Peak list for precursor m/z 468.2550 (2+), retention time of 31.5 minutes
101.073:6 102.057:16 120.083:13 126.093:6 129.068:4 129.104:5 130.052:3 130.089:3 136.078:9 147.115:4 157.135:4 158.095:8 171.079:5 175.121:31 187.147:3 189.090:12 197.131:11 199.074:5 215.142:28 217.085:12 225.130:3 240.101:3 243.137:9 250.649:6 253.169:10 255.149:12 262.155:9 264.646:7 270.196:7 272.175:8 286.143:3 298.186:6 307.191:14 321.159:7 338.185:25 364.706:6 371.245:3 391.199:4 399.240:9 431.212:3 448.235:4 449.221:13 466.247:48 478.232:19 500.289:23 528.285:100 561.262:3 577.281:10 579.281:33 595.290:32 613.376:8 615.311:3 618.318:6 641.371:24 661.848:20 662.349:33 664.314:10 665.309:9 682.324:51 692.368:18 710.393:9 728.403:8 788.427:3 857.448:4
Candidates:
1. RLTSSQ(deam)SR (confidence 90%)
2. ELLTSESR at M+1 (confidence 5%)
Modified residues: deamidation on Q6 | Formula: C36H66N14O15 | Precursor error: +13.1 ppm | Bond coverage: 6 of 7 | Protein: 23S rRNA (Uracil(1939)-C(5))-methyltransferase RlmD (rlmD, A0AAW9JQC8) | Position in protein: 67-74 | Neutral mass: 934.495 Da
Interpreted peaks, assuming the first: {"158.095": "y1-17", "175.121": "y1", "253.169": "b2-17", "262.155": "y2", "264.646": "b5-17^2", "270.196": "b2", "371.245": "b3", "391.199": "y3", "478.232": "y4", "528.285": "b5-17"}

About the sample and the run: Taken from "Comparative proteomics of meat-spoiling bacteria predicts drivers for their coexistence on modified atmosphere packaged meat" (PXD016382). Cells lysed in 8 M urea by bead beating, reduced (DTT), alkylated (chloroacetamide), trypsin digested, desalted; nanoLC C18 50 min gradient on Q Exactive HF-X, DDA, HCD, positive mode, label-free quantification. The sample: material: bacterial cells; medium: meat simulation medium; time: exponential growth phase. Digestion was done with trypsin. These are HCD spectra acquired on Q Exactive HF-X.